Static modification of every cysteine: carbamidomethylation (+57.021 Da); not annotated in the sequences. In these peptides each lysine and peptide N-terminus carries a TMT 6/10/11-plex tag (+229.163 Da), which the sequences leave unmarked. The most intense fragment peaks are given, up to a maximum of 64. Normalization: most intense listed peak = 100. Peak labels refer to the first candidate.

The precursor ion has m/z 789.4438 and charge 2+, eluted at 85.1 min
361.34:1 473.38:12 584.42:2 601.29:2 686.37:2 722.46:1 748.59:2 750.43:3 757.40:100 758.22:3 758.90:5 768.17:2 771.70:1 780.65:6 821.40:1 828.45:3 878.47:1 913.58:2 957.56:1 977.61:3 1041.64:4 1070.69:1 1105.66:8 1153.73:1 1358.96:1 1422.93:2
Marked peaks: 473.38 -> y2+, 757.40 -> y5+, 828.45 -> y6+, 361.34 -> b1+, 750.43 -> b4+, 821.40 -> b5+, 878.47 -> b6+, 977.61 -> b7+, 1105.66 -> b8+, 780.65 -> p-H2O++, 758.22 -> y5+ iso1
Potential peptides:
- MM(ox)LEAGVQPK - moderate, 80%
- M(ox)MLEAGVQPK - very low, 15%

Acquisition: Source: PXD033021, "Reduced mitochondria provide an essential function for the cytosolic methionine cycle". Organism: Paratrimastix pyriformis. Recorded for this sample: material: cells; tmt channels: differential centrifugation subcellular fractions (LOPIT). Protease for the digest: trypsin. Data were collected with CID fragmentation on Orbitrap Fusion. MS2 resolution: low (0.5 m/z tolerance).